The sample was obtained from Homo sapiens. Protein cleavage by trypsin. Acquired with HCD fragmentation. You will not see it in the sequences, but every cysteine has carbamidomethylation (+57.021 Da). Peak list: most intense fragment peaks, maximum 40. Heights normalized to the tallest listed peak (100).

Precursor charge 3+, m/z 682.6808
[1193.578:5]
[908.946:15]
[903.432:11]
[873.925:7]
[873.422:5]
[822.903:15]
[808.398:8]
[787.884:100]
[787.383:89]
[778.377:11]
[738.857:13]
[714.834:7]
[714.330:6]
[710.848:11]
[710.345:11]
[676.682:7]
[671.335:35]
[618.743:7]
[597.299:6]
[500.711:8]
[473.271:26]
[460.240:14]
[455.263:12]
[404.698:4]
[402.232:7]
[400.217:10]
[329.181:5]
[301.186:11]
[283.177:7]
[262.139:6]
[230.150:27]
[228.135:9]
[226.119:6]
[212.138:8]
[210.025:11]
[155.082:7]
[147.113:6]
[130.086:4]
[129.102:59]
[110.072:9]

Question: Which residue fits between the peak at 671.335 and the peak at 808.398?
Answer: The distance between the peaks is 137.063, which fits the residue mass of histidine (H), 137.059.

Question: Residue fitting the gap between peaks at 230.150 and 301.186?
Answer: The gap amounts to 71.036; the matching residue is alanine (A) at residue mass 71.037.

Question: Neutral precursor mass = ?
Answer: Applying (m/z − 1.00728) × 3 yields 2045.021 Da.

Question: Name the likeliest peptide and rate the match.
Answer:
#1 TKATAPGPEGGGTLHPNPTDK (99%)

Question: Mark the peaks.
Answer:
ion	m/z
imm H	110.072
y1-H2O	129.102
y1-NH3	130.086
y1	147.113
int PG	155.082
b2-H2O	212.138
int APG	226.119
b5-H2O++	228.135
b2	230.150
y2	262.139
b3-H2O	283.177
b3	301.186
int GGTL	329.181
b4	402.232
y7++	404.698
b5-H2O	455.263
y4	460.240
b5	473.271
y12++	597.299
y6	671.335
p-H2O+++	676.682
y14++	710.345
y14++ isotope	710.848
y15++	738.857
y16-H2O++	778.377
y16++	787.383
y16++ isotope	787.884
y7	808.398
y17++	822.903
y18++	873.422
y18++ isotope	873.925
y19++	908.946

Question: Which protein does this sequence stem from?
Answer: Breast cancer anti-estrogen resistance protein 1 (BCAR1, P56945), residues 608 to 628.